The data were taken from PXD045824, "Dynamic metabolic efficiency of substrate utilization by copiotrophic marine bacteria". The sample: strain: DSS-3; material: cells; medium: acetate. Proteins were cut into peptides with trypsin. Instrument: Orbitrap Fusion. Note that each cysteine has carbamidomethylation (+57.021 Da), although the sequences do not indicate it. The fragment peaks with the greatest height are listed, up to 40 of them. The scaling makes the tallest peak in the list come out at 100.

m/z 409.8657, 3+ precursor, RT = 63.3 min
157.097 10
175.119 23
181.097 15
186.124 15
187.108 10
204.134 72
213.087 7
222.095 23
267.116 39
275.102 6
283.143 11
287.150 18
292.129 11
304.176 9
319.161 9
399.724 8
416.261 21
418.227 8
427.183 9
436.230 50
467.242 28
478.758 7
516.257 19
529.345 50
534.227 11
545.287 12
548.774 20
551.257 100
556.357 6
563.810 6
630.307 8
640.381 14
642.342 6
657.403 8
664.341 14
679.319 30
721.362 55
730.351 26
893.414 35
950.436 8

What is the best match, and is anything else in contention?
MYFRPDVDGK
How sure: 99%

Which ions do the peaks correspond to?
186.124 is y(2)-18 | 187.108 is y(2)-17 | 204.134 is y(2) | 267.116 is a(2) | 319.161 is y(3) | 418.227 is y(4) | 427.183 is int PDVD | 467.242 is y(8)^2+ | 516.257 is int FRPD | 548.774 is y(9)^2+ | 630.307 is y(6)

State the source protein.
Muticopper oxidase domain protein (SPO3671, Q5LM92, Ruegeria pomeroyi), residues 496 to 505.

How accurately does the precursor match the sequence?
Error in ppm: -0.1 (calculated m/z 409.8657).

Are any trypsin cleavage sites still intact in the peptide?
Missed sites: 0.

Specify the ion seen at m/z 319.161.
The m/z 319.161 peak is y(3), meaning the last 3 residues (DGK), charge 1+.